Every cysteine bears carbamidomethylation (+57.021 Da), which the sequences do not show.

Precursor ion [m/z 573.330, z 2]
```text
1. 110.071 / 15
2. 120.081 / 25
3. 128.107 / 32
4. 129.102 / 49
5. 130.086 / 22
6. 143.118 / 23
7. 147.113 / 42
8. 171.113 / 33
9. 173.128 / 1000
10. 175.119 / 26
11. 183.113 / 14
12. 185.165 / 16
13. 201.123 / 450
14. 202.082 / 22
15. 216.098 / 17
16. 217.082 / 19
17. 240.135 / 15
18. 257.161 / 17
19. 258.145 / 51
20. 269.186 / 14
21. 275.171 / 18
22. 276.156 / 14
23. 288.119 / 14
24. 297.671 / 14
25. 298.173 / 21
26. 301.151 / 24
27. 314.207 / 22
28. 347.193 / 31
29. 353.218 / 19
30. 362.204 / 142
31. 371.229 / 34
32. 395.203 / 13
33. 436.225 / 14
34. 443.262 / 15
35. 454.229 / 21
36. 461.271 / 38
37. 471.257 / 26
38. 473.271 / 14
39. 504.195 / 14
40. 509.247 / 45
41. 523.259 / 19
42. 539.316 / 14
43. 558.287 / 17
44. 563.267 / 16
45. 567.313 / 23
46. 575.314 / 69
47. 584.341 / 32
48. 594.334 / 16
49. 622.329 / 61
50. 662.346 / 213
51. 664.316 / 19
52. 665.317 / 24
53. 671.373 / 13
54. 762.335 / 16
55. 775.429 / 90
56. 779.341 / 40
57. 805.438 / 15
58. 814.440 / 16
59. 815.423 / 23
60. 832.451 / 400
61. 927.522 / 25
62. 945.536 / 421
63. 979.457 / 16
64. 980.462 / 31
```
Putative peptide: TVLGLSNVSQK (99%)
Modifications: none
Molecular formula: C49H88N14O17
Calculated monoisotopic mass: 1144.6452 Da
Matched intensity: 82%
Cleavages seen: 9 of 10
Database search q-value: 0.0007
Precursor neutral mass: 1144.645 Da
Residues the ladder does not order: T1-V2
Annotation:
```text
1. 110.071 / 15 n/a
2. 120.081 / 25 n/a
3. 128.107 / 32 n/a
4. 129.102 / 49 y1-H2O
5. 130.086 / 22 y1-NH3
6. 143.118 / 23 internal-LG-CO
7. 147.113 / 42 y1
8. 171.113 / 33 internal-LG
9. 173.128 / 1000 a2
10. 175.119 / 26 n/a
11. 183.113 / 14 b2-H2O
12. 185.165 / 16 n/a
13. 201.123 / 450 b2
14. 202.082 / 22 internal-SN
15. 216.098 / 17 internal-SQ
16. 217.082 / 19 n/a
17. 240.135 / 15 n/a
18. 257.161 / 17 y2-H2O
19. 258.145 / 51 y2-NH3
20. 269.186 / 14 n/a
21. 275.171 / 18 y2
22. 276.156 / 14 n/a
23. 288.119 / 14 n/a
24. 297.671 / 14 n/a
25. 298.173 / 21 n/a
26. 301.151 / 24 internal-SNV
27. 314.207 / 22 b3
28. 347.193 / 31 n/a
29. 353.218 / 19 b4-H2O
30. 362.204 / 142 y3
31. 371.229 / 34 b4
32. 395.203 / 13 n/a
33. 436.225 / 14 n/a
34. 443.262 / 15 y4-H2O
35. 454.229 / 21 n/a
36. 461.271 / 38 y4
37. 471.257 / 26 n/a
38. 473.271 / 14 y9++
39. 504.195 / 14 n/a
40. 509.247 / 45 n/a
41. 523.259 / 19 n/a
42. 539.316 / 14 n/a
43. 558.287 / 17 y5-NH3
44. 563.267 / 16 n/a
45. 567.313 / 23 n/a
46. 575.314 / 69 y5
47. 584.341 / 32 n/a
48. 594.334 / 16 n/a
49. 622.329 / 61 n/a
50. 662.346 / 213 y6
51. 664.316 / 19 n/a
52. 665.317 / 24 n/a
53. 671.373 / 13 n/a
54. 762.335 / 16 n/a
55. 775.429 / 90 y7
56. 779.341 / 40 n/a
57. 805.438 / 15 n/a
58. 814.440 / 16 y8-H2O
59. 815.423 / 23 y8-NH3
60. 832.451 / 400 y8
61. 927.522 / 25 y9-H2O
62. 945.536 / 421 y9
63. 979.457 / 16 n/a
64. 980.462 / 31 n/a
```
Another precursor seems to contribute: VSHANILSIDTSEAEK (3+, m/z 571.96): 276.156: y2; 347.193: y3; 395.203: b4; 509.247: b5; 563.267: y5; 622.329: b6; 664.316: y6; 779.341: y7; 979.457: y9

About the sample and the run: Digestion of the proteins employed trypsin. How were the spectra acquired? On Orbitrap Exploris 480, using HCD.